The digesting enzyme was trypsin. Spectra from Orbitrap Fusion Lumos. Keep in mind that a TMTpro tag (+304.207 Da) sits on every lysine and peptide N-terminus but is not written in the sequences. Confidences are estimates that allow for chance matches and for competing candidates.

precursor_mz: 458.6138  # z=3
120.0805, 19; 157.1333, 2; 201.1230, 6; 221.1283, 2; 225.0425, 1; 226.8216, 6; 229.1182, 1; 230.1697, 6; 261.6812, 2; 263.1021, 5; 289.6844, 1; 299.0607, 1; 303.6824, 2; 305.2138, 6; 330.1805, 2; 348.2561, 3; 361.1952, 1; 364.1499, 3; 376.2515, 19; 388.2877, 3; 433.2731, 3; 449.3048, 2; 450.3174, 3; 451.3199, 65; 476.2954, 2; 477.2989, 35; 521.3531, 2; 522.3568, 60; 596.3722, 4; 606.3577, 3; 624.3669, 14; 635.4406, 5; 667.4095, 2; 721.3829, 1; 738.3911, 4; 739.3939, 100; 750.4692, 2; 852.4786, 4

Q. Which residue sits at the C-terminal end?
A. Lysine, written K.

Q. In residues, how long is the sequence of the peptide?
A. Its length is 7 residues.

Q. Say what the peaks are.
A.
ion	m/z
imm(F)	120.0805
internal DL-CO	201.1230
internal DL	229.1182
y2^2	261.6812
internal FD	263.1021
intact tag	305.2138
a1	348.2561
internal TFD	364.1499
b1	376.2515
a2	449.3048
y1	451.3199
b2	477.2989
y2	522.3568
a3	596.3722
b3-H2O	606.3577
b3	624.3669
y3	635.4406
b4-H2O	721.3829
b4	739.3939
y4	750.4692
b5	852.4786

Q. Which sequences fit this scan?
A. ATFDLAK
Match confidence: secure
Next best: none found

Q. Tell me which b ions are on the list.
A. b1, b2, b3, b4 and b5.

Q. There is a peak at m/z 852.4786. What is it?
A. Ion: b5. m/z: 852.4786. Corresponds to the first 5 residues (ATFDL), charge 1+.

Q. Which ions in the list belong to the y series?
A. y1, y2, y3 and y4.